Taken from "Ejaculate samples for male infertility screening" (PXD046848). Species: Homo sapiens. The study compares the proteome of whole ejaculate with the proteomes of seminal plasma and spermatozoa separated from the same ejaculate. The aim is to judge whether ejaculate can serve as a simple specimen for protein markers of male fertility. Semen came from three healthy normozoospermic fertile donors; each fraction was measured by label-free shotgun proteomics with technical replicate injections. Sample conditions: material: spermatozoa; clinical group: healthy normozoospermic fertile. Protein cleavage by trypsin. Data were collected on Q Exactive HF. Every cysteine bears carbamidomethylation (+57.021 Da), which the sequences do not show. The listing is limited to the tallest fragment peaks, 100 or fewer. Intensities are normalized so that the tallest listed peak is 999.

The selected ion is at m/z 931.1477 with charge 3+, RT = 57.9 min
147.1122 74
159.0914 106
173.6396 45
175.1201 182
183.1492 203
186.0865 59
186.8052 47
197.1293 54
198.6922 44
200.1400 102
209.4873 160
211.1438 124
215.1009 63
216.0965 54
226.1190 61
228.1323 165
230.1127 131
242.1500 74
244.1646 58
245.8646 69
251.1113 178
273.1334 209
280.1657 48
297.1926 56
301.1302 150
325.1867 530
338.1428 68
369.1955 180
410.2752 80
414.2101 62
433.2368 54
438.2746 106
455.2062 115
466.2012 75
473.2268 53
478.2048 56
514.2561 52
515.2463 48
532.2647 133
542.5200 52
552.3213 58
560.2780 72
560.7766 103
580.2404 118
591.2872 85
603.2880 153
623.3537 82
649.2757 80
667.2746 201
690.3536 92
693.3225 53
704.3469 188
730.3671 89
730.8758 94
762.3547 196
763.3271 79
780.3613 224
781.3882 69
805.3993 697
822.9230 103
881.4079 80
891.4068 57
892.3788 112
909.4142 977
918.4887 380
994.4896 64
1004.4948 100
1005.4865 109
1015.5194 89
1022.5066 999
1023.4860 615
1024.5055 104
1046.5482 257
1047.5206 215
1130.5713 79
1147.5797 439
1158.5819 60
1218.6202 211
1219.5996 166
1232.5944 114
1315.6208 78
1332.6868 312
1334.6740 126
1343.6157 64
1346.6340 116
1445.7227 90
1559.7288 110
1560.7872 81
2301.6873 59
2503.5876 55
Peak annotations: 175.12 -> y1, 183.15 -> LP-CO internal, 186.09 -> NA internal, 200.14 -> IN-CO internal, 211.14 -> LP internal, 216.10 -> SQ internal, 228.13 -> IN internal, 230.11 -> TQ internal, 242.15 -> QI internal, 251.11 -> b2, 325.19 -> PIN internal, 338.14 -> b3, 369.20 -> y3, 455.21 -> b8²⁺, 466.20 -> b4, 515.25 -> y4-NH3, 532.26 -> y4, 560.28 -> b10²⁺, 580.24 -> b5, 603.29 -> y5, 623.35 -> PININA internal, 649.28 -> b6-H2O, 667.27 -> b6, 704.35 -> y6, 730.37 -> b13²⁺, 762.35 -> b7-H2O, 763.33 -> b7-NH3, 780.36 -> b7, 805.40 -> y7, 822.92 -> b15²⁺, 881.41 -> a8, 891.41 -> b8-H2O, 892.38 -> b8-NH3, 909.41 -> b8, 918.49 -> y8, 994.49 -> a9, 1004.49 -> b9-H2O, 1022.51 -> b9, 1046.55 -> y9, 1130.57 -> b21²⁺, 1147.58 -> y10, 1218.62 -> y11, 1315.62 -> y12-NH3, 1332.69 -> y12, 1445.72 -> y13
Sequences that fit:
* [Acetyl]-AHSQNSLELPININATQITTAYGHR, probability 0.90
Calculated monoisotopic mass: 2790.4049 Da
Mass error: +5.9 ppm
Matched intensity: 67%
Backbone bonds with an ion: 21 of 24
Protein: Radial spoke head 14 homolog (RSPH14, Q9UHP6)
Neutral mass: 2790.421 Da
Order not fixed by the main ion series: A1-H2, I11-N12, G23-H24
Probable second peptide in the scan: NWISQLQMHAYCENPDIVLCGNK [z=3] - 147.11 -> y1, 301.13 -> b2, 414.21 -> b3, 478.20 -> y4, 591.29 -> y5, 1015.52 -> y9